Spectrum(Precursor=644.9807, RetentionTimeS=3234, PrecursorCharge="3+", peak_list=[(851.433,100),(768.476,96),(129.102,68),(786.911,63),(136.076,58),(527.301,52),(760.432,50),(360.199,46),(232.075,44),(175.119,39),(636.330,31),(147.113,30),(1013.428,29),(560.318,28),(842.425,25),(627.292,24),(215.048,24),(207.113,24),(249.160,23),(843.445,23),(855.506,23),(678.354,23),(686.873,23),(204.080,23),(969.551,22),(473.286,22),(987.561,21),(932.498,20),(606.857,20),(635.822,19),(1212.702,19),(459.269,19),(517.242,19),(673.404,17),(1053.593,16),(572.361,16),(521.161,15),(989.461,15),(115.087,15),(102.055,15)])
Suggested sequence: AC(cam)EAEC(cam)PKNISISNIAR (prob. 99%)
Elemental formula: C78H133N25O28S2
Error: +0.5 ppm
Explained intensity: 46%
Bond coverage: 10 of 16
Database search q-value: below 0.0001
Stretches of unproven order: A1-C2, A4-E5, P7-K8, N9-I10, N14-A16
Peak annotations:
102.055,E immonium
175.119,y(1)
204.080,a(2)
232.075,b(2)
473.286,y(4)
560.318,y(5)
606.857,y(11)++
673.404,y(6)
678.354,y(12)-NH3++
686.873,y(12)++
760.432,y(7)
786.911,y(14)++
842.425,y(15)-H2O++
851.433,y(15)++
855.506,y(8)-H2O
969.551,y(9)-H2O
987.561,y(9)
1212.702,y(11)

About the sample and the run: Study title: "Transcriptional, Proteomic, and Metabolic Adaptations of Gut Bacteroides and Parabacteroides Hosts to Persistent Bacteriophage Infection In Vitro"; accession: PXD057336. Enzyme used for proteolysis: trypsin. MS instrument: Orbitrap Exploris 480 | fragmentation: HCD.